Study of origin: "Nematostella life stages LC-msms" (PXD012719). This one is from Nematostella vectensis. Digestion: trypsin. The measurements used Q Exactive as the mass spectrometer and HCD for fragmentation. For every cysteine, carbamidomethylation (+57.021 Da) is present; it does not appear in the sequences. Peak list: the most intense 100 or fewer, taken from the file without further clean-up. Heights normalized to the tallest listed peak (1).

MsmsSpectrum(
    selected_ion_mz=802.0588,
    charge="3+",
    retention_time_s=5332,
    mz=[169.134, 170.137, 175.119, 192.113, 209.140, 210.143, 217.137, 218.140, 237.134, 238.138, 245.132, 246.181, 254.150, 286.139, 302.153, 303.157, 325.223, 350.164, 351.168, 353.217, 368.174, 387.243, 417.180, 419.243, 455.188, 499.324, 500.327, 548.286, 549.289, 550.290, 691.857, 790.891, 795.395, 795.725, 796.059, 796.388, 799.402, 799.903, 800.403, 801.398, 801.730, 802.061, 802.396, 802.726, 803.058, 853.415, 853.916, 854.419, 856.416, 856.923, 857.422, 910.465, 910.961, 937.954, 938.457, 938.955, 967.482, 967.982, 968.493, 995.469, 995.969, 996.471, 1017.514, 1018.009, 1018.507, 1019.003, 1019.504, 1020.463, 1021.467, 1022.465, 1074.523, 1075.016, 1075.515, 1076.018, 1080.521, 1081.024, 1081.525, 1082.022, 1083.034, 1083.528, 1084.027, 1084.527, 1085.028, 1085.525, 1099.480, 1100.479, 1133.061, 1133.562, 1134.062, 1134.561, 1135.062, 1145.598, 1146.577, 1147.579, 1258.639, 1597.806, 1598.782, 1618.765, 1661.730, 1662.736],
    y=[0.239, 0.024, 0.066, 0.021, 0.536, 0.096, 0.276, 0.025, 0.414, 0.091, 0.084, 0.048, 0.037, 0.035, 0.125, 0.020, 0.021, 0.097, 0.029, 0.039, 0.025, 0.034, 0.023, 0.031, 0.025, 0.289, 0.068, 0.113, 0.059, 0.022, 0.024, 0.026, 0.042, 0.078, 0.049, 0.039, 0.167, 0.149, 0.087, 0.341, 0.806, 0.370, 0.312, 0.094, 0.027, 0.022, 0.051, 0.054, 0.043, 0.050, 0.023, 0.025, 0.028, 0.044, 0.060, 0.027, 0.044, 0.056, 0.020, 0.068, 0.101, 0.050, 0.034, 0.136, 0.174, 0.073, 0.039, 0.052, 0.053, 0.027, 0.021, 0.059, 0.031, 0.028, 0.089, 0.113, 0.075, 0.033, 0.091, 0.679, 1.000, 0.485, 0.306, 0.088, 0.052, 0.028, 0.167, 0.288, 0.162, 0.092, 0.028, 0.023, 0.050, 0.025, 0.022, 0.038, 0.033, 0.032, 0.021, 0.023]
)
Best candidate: IMGIDYNPNQDCKDQIPGVVK
Confidence in the match: almost certain
Modifications: only the fixed ones
Monoisotopic mass: 2403.1563 Da
Intensity explained: 29%
Neutral mass: 2403.155 Da
Order not shown by the fragments: I1-M2, P8-Q10, D11-I16, P17-V19, V20-K21
Peak labels:
217.14,a2
218.14,a2 iso1
245.13,b2
246.18,y2
254.15,int. PGV
286.14,int. GID
302.15,b3
303.16,b3 iso1
353.22,int. PGVV
417.18,int. MGID
419.24,y8-H2O^2
455.19,int. PNQD
499.32,y5
500.33,y5 iso1
790.89,y14-NH3^2
799.40,y14^2
799.90,y14^2 iso1
800.40,y14^2 iso2
802.06,parent^3
802.40,parent^3 iso1
802.73,parent^3 iso2
803.06,parent^3 iso3
856.42,y15^2
856.92,y15^2 iso1
857.42,y15^2 iso2
937.95,y16^2
938.46,y16^2 iso1
938.96,y16^2 iso2
995.47,y17^2
995.97,y17^2 iso1
996.47,y17^2 iso2
1080.52,y19^2
1081.02,y19^2 iso1
1081.53,y19^2 iso2
1082.02,y19^2 iso3
1258.64,y11
1597.81,y14